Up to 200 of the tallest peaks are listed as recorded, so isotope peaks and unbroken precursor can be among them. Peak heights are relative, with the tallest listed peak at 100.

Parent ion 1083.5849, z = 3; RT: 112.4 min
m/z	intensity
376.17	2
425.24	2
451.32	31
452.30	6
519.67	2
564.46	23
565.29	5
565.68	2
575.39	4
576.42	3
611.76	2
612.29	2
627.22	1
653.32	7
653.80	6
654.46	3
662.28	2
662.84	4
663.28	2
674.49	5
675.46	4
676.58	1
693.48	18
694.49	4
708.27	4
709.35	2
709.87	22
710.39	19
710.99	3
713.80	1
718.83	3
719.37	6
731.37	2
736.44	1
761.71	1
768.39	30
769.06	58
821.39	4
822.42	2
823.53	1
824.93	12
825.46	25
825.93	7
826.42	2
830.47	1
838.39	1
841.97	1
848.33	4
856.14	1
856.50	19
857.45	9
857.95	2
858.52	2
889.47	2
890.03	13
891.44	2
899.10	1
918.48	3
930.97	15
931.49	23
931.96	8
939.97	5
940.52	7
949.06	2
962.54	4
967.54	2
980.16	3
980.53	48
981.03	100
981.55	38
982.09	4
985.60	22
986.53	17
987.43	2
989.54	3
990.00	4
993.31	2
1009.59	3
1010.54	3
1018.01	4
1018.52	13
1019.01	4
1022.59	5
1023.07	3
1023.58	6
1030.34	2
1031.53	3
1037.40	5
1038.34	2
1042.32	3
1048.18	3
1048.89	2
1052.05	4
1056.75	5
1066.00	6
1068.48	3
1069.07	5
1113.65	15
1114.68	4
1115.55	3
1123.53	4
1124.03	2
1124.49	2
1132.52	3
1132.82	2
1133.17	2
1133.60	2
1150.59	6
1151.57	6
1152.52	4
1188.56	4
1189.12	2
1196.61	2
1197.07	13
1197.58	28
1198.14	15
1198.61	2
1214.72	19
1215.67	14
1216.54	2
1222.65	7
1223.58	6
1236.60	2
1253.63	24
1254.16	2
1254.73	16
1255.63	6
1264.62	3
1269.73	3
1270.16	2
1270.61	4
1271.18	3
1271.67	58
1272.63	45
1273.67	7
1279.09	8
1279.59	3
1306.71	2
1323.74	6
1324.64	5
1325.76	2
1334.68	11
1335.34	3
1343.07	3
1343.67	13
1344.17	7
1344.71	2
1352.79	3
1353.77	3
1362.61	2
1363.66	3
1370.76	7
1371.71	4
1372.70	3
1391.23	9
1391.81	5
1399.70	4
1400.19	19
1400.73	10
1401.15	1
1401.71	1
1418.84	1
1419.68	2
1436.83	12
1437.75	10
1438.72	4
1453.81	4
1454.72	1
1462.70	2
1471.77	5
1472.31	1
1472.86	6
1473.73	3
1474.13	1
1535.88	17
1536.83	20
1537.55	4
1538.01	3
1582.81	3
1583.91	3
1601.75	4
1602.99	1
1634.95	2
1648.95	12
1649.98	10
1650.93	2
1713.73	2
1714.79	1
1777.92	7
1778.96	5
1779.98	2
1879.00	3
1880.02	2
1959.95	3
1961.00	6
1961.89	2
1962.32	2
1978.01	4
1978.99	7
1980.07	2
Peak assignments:
| m/z | ion |
|---|---|
| 451.32 | y1 |
| 564.46 | y2 |
| 693.48 | y3 |
| 856.50 | y4 |
| 985.60 | y5 |
| 1113.65 | y6 |
| 1214.72 | y7 |
| 1271.67 | y8 |
| 1370.76 | y9 |
| 1471.77 | y10 |
| 575.39 | b3 |
| 674.49 | b4 |
| 1222.65 | b9 |
| 1323.74 | b10 |
| 1436.83 | b11 |
| 1535.88 | b12 |
| 768.39 | b12++ |
| 1648.95 | b13 |
| 824.93 | b13++ |
| 1777.92 | b14 |
| 1879.00 | b15 |
| 1978.01 | b16 |
| 1018.52 | b17++ |
| 1197.07 | b20++ |
| 1343.67 | b22++ |
| 1400.19 | b23++ |
| 967.54 | y5-H2O |
| 1253.63 | y8-H2O |
| 1352.79 | y9-H2O |
| 1353.77 | y9-NH3 |
| 1453.81 | y10-H2O |
| 930.97 | b15-H2O++ |
| 981.03 | b16-H2O++ |
| 1279.09 | b21++ or y20-H2O++ |
| 452.30 | y1 isotope |
| 565.29 | y2 isotope |
| 694.49 | y3 isotope |
| 986.53 | y5 isotope |
| 1114.68 | y6 isotope |
| 1215.67 | y7 isotope |
| 1223.58 | b9 isotope |
| 1272.63 | y8 isotope |
| 1324.64 | b10 isotope |
| 1371.71 | y9 isotope |
| 1437.75 | b11 isotope |
| 1454.72 | y10-H2O isotope |
| 1649.98 | b13 isotope |
| 1778.96 | b14 isotope |
| 1880.02 | b15 isotope |
Peptide: (tmtpro)-AAQVGC(cam)M(ox)LATLVIETVGTQEYELK(tmtpro) - confident
Calculated mass: 3247.7329 Da
Mass error: -0.0 ppm
Matched intensity: 47%
Cleavages seen: 17 of 23
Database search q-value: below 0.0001
Protein: Putative Adenosine kinase (KY5_2143c, A0A291Q602)
Protein positions: 276-299

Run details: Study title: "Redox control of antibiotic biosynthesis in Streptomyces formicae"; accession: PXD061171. Sample origin: Streptomyces formicae. The sample: material: whole-cell biomass; medium: SFM agar; time: 5 days growth. Digestion was done with trypsin. Note that the data were acquired on Orbitrap Eclipse with CID fragmentation. MS2 resolution: low (0.5 m/z tolerance).